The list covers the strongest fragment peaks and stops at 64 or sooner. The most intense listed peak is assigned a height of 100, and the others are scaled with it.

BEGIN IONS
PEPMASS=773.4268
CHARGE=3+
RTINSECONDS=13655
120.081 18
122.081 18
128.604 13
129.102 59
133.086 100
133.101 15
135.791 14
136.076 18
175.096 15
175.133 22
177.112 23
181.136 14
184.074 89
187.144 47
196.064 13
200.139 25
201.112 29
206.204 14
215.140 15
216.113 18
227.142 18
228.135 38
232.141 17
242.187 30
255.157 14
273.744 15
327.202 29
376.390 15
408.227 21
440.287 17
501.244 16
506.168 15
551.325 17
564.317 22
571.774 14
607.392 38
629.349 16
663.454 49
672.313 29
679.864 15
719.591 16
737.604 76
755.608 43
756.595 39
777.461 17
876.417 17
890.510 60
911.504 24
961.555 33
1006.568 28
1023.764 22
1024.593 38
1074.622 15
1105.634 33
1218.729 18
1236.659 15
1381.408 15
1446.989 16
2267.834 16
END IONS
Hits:
  TIAETLSAQTEVLAGGVLGVNFK, good, 90%
Molecular formula: C103H172N26O34
Monoisotopic mass: 2317.2529 Da
Mass error: +2.4 ppm
Bonds covered: 7 of 22
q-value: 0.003
Source protein: PDZ and LIM domain protein Zasp (A0A8R2R3L2)
Organism: Bombyx mori
Marked peaks:
- immonium F, 120.081
- y1-H2O, 129.102
- a2, 187.144
- b2, 215.140
- y3, 408.227
- y5, 564.317
- b6, 629.349
- y9, 890.510
- y10, 961.555
- y11, 1074.622

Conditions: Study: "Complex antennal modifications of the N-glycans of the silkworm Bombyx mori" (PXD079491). Organism: Bombyx mori. Sample details: extract: HILIC glycopeptide enrichment, trypsin in-solution digest. The proteins had been digested by trypsin. The spectra come from Q Exactive HF, and fragmentation was by HCD.